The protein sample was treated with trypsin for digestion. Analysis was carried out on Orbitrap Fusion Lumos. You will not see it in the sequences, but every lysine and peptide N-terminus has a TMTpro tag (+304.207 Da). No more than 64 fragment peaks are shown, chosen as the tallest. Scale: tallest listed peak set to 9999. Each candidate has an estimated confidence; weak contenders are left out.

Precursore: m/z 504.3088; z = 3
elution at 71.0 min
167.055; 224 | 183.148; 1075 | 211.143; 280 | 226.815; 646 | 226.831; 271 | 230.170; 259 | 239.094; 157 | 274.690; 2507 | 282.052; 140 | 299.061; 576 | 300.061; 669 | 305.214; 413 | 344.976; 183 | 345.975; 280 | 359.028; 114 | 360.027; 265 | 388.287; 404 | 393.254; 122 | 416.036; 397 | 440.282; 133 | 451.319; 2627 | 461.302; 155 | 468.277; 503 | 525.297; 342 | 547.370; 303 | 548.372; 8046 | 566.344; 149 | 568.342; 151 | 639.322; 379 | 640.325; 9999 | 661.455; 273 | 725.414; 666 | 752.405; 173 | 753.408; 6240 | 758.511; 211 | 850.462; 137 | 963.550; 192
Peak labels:
451.319  y1 +K
548.372  y2 +P
274.690  y2++
661.455  y3 +L
758.511  y4 +P
468.277  b1 +Y
525.297  b2 +G
640.325  b3 +D
753.408  b4 +I
850.462  b5 +P
963.550  b6 +L
440.282  a1
725.414  a4
183.148  int IP-CO
211.143  int IP
305.214  cleaved tag
Sequence: YGDIPLPK [0.99]
Modifications: only the fixed ones
Chemical formula: C59[13C]14H117N11[15N]4O18
Calculated mass: 1509.9052 Da
Mass error: -0.4 ppm
Cleavages seen: 7 of 7
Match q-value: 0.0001
Residues whose order the peaks leave open: none